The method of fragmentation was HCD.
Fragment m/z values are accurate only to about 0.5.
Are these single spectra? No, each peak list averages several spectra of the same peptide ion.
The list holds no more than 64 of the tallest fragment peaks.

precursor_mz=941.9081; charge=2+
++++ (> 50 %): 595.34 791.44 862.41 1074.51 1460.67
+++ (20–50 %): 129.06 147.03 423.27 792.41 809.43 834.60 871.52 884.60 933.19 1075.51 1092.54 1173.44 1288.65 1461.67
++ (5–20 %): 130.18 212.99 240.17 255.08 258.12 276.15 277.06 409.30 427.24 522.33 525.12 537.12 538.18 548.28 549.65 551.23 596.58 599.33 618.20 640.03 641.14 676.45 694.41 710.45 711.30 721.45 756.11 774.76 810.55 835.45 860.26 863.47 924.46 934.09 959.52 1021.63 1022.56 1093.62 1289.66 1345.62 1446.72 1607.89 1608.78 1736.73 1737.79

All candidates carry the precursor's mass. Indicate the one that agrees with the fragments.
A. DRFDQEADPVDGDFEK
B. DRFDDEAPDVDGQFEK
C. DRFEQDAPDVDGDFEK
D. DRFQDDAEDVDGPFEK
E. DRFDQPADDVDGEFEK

Answer: C
Matches (b and y ions) = 19 for A, 9 for B, 23 for C, 10 for D and 7 for E.

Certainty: 99%
Fragment assignments: {"791.44": "b6", "1074.51": "b9", "862.41": "b7", "1460.67": "b13", "595.34": "y5", "1288.65": "b11", "423.27": "y3", "933.19": "precursor-H2O 2+", "884.60": "y15 2+", "147.03": "y1", "809.43": "y7", "129.06": "y1-H2O", "1092.54": "y10", "1173.44": "b10", "1461.67": "b13 isotope", "258.12": "y2-H2O", "276.15": "y2", "1289.66": "b11 isotope", "1093.62": "y10 isotope", "1021.63": "y9", "548.28": "b4", "863.47": "b7 isotope", "676.45": "b5", "924.46": "y8", "255.08": "b2-NH3", "710.45": "y6", "959.52": "b8", "1345.62": "b12", "1736.73": "b15", "1446.72": "y13-H2O", "1737.79": "b15 isotope", "810.55": "y7 isotope", "1022.56": "y9 isotope"}